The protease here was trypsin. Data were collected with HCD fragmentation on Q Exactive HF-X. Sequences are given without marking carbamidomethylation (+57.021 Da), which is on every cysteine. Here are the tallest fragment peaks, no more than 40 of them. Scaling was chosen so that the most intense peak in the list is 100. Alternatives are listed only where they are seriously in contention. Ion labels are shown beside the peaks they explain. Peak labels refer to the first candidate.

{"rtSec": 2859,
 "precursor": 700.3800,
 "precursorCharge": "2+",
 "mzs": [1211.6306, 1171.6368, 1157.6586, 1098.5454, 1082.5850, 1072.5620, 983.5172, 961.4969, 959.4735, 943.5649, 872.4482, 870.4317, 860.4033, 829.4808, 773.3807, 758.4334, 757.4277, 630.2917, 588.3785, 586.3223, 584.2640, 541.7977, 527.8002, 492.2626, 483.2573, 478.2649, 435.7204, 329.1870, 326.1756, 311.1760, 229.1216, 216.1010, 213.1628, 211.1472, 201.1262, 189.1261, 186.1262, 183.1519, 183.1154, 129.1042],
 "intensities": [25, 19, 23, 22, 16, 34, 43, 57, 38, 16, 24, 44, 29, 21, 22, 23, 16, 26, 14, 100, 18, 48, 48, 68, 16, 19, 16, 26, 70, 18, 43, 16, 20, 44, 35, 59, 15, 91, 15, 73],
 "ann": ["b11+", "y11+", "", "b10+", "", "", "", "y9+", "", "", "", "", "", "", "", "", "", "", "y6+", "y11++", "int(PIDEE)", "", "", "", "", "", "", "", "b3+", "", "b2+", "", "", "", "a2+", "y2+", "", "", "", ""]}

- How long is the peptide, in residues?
  13 amino acid residues.

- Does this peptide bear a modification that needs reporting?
  None.

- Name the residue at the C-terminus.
  A, that is, alanine.

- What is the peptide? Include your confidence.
  #1 LDPIDEETGKIVA [0.99]

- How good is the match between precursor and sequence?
  Referenced to the computed m/z of 700.3694, the error is +15.2 ppm.

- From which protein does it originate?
  PTS trehalose transporter subunit IIBC (CKN69_02425, A0A2R8A4Q4, Carnobacterium divergens), residues 473 to 485.

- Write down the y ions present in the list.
  y2, y6, y9 and y11.

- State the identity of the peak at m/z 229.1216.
  It is b2+ at m/z 229.1216: the first 2 residues (LD), charge 1+.